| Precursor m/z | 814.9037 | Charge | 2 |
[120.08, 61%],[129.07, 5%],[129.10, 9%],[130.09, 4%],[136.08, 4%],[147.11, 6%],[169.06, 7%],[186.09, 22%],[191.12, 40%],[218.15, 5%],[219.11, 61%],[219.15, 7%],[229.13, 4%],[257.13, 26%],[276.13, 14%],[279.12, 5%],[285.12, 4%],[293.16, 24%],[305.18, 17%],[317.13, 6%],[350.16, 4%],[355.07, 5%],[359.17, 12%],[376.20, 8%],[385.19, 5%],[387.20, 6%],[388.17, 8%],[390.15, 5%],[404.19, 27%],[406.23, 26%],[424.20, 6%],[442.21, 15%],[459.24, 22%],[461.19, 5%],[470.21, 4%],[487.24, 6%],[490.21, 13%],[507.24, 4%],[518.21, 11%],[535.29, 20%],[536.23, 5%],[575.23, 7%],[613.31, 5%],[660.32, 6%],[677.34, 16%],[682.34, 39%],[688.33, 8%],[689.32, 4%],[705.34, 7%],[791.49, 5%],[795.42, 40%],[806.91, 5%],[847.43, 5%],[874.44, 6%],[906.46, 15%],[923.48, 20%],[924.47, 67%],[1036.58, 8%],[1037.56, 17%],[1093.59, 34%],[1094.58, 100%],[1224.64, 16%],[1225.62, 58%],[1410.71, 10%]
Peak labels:
mz,ion
147.11,y(1) +K
218.15,y(2) +A
305.18,y(3) +S
406.23,y(4) +T
682.34,y(6) +FE
795.42,y(7) +L
924.47,y(8) +Q[+0.9840]
1037.56,y(9) +I
1094.58,y(10) +G
1225.62,y(11) +M
613.31,y(11)(2+)
677.34,y(12)(2+) +Q
1410.71,y(13) +G
219.11,b(2) +FA
276.13,b(3) +G
404.19,b(4) +Q
705.34,b(7) +MGI
129.10,y(1)-18
130.09,y(1)-17
906.46,y(8)-18
518.21,b(5)-17
575.23,b(6)-17
191.12,a(2)
376.20,a(4)
129.07,int(AG)
186.09,int(GQ)
257.13,int(AGQ)
317.13,int(GQM)
388.17,int(AGQM)
120.08,immonium F
Best candidate: FAGQMGIQ[+0.9840]LFETSAK (confident, 99%)
Calculated monoisotopic mass: 1627.7916 Da
Mass error: +0.8 ppm
Matched intensity: 70%
Cleavages seen: 12 of 14
Protein match: Ras-related protein Rab-35 (RAB35, Q15286)
Species: Homo sapiens
Precursor neutral mass: 1627.793 Da
Order not shown by the fragments: F1-A2, F10-E11

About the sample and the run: This sample is of Homo sapiens origin. The digesting enzyme was trypsin. Dissociation method: HCD.